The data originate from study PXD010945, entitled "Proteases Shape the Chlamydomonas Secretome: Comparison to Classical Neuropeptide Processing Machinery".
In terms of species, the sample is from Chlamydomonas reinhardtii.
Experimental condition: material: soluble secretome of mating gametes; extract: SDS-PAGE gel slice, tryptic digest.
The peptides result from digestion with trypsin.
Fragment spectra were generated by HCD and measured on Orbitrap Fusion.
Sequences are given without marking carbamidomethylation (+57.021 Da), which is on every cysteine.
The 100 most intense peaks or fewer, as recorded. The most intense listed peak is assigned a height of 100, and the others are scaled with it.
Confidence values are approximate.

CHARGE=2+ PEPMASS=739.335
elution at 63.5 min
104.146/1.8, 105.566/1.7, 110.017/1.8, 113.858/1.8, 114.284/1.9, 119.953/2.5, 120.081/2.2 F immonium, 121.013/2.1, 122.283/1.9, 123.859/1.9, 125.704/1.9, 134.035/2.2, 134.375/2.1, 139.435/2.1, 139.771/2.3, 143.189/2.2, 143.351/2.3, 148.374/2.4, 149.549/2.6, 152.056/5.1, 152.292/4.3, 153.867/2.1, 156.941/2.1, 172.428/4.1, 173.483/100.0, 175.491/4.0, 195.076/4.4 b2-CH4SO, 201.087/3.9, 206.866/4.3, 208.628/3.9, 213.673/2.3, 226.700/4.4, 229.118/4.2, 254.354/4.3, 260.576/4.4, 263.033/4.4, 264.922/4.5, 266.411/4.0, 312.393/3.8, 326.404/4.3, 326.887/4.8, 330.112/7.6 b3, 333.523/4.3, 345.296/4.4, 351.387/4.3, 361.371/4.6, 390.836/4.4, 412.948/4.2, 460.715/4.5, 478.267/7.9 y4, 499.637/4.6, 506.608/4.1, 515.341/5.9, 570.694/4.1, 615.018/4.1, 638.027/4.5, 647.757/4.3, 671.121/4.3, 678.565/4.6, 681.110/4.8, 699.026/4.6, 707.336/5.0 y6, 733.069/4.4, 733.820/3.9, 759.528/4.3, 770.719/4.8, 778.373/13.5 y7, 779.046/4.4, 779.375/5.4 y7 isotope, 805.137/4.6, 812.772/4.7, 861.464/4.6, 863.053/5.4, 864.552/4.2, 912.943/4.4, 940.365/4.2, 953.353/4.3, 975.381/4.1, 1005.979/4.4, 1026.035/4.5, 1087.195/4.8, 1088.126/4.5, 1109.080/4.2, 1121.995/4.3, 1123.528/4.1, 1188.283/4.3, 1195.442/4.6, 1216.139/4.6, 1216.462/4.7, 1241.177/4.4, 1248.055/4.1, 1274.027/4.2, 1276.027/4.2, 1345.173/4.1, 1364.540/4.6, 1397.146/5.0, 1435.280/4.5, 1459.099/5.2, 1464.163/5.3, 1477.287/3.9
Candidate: [-17.0265]-QM[+15.9949]AEQIANDPSFK
Posterior probability: 0.90
Formula: C63H96N16O23S | Theoretical neutral mass: 1476.6555 Da | Backbone bonds with an ion: 4 of 12 | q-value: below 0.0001 | Protein's organism: Chlamydomonas reinhardtii | Observed mass: 1476.655 Da | Stretches of unproven order: Q1-A3, E4-I6, N8-D9, P10-K13